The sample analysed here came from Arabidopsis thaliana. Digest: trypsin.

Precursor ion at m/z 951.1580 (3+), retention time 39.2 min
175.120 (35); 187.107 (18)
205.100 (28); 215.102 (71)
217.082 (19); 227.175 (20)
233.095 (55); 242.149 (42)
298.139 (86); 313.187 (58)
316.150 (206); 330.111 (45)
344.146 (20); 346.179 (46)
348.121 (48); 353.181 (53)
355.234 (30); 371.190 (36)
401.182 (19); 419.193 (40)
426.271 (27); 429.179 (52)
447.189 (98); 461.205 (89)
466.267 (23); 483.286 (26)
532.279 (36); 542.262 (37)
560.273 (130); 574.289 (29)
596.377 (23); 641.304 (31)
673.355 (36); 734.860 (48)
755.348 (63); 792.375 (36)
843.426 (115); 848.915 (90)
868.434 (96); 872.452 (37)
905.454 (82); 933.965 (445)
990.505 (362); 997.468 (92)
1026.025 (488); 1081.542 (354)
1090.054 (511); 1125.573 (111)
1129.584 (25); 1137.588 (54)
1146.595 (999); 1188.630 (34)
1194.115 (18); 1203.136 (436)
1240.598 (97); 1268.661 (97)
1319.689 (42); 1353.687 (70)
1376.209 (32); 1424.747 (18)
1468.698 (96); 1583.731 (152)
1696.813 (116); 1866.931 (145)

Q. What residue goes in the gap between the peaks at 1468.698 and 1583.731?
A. The two peaks differ by 115.033; this matches aspartate (D), residue mass 115.027.

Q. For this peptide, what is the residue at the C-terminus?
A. Arginine, symbol R.

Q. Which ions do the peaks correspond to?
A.
y_1	175.120
y_5	641.304
y_6	755.348
y_7	868.434
y_8	997.468
y_9	1125.573
y_10	1240.598
y_11	1353.687
y_12	1468.698
y_12^2+	734.860
y_13	1583.731
y_13^2+	792.375
y_14	1696.813
y_14^2+	848.915
y_15^2+	905.454
y_16	1866.931
y_16^2+	933.965
y_17^2+	990.505
y_18^2+	1026.025
y_19^2+	1090.054
y_20^2+	1146.595
y_21^2+	1203.136
y_22^2+	1268.661
b_2	215.102
b_3	316.150
b_4	447.189
b_5	560.273
b_6	673.355
b_8	872.452
y_19-NH3^2+	1081.542
y_20-H2O^2+	1137.588
b_3-H2O	298.139
b_4-H2O	429.179
b_5-H2O	542.262
a_2	187.107
a_4	419.193
a_5	532.279
int. TM-CO	205.100
int. DT	217.082
int. II	227.175
int. TM	233.095
int. IQ	242.149
int. IQA	313.187
int. DTM-H2O	330.111
int. LDD	344.146
int. TMI	346.179
int. DTM	348.121
int. IIQ	355.234
int. IIQA	426.271
int. DTMI	461.205

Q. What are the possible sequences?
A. VDTMIIQAIGLLDDLDKELNTYAMR
ID confidence: near certain, 99%
Close rivals: none

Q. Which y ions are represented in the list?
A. y1, y5, y6, y7, y8, y9, y10, y11, y12, y13, y14, y15, y16, y17, y18, y19, y20, y21 and y22.